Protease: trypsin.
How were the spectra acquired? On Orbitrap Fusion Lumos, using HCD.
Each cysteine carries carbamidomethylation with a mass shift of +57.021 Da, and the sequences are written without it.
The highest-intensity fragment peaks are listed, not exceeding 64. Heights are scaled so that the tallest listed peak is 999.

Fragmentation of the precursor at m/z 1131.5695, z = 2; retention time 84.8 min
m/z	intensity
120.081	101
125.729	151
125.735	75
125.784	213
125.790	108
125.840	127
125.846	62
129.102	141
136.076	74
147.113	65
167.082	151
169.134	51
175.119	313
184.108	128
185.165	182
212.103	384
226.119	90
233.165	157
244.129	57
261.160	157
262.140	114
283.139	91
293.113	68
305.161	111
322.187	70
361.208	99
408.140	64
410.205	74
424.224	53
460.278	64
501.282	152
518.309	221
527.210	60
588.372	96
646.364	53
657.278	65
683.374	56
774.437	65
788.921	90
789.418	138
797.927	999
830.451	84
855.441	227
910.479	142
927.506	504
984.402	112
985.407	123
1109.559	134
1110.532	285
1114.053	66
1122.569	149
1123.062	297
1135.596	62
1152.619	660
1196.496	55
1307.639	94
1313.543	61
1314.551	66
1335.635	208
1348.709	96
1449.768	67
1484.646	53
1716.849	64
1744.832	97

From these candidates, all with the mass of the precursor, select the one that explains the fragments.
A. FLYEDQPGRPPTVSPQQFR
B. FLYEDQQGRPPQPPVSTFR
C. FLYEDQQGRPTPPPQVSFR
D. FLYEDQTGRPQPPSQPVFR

Option D. Matched b and y ions by option: 6 for A, 6 for B, 9 for C and 15 for D.

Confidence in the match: 0.99
Peak identities: 120.081 immonium F | 136.076 immonium Y | 175.119 y1+ | 226.119 int PQ | 233.165 a2+ | 261.160 b2+ | 293.113 int YE | 305.161 y2-NH3+ | 322.187 y2+ | 408.140 int YED | 410.205 int QPPS | 424.224 b3+ | 501.282 y4-NH3+ | 518.309 y4+ | 646.364 y5+ | 683.374 y12++ | 788.921 y14-H2O++ | 789.418 y14-NH3++ | 797.927 y14++ | 830.451 y7+ | 855.441 y15++ | 910.479 y8-NH3+ | 927.506 y8+ | 1110.532 b9+ | 1122.569 p-H2O++ | 1123.062 p-NH3++ | 1135.596 y10-NH3+ | 1152.619 y10+ | 1307.639 a11+ | 1335.635 b11+ | 1348.709 y12-NH3+ | 1449.768 y13-NH3+ | 1744.832 b15+
Apparently also in the isolation window: LVPNPGQEDADRDGVGDVCQDDFDADKVVDK (3+), giving 147.113 y1+ | 262.140 y2+ | 361.208 y3+ | 460.278 y4+ | 588.372 y5+ | 774.437 y7+